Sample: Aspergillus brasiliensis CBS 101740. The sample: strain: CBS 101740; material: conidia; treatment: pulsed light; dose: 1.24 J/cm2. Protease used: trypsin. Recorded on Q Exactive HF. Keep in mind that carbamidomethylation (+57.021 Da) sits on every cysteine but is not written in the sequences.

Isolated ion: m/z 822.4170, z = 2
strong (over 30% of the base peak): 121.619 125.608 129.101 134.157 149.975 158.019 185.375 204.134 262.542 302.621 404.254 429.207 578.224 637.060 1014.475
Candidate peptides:
- ADDGIRDGITPESLGK - about even, 60%
Annotation: y1-H2O 129.101, y2 204.134, y4 404.254, b10 1014.475